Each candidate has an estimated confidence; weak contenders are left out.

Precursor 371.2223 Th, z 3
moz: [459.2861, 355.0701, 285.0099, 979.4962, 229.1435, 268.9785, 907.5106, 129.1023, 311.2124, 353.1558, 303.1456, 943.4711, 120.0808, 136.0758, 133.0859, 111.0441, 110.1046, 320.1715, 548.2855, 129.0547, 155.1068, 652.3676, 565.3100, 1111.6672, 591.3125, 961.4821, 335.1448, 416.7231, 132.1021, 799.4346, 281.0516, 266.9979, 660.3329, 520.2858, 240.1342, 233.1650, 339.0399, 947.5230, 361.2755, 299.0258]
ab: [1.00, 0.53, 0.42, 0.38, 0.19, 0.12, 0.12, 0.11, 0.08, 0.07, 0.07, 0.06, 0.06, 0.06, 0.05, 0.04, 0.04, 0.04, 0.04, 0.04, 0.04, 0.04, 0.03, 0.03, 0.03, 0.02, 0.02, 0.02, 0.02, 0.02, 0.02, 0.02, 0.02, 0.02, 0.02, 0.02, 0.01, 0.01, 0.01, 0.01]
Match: AKLFTKEKF (65%)
Measured neutral mass: 1110.645 Da
Ions assigned: y5 (652.3676); y6 (799.4346); immonium F (120.0808)

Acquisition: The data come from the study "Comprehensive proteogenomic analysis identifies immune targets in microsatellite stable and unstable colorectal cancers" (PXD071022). Sample origin: Homo sapiens. Recorded for this sample: material: primary tumor tissue (colon); clinical group: colorectal adenocarcinoma; extract: HLA class I peptides (W6/32 immunoprecipitation). Peptides analyzed as is, no protease digest. Recorded on Orbitrap Ascend.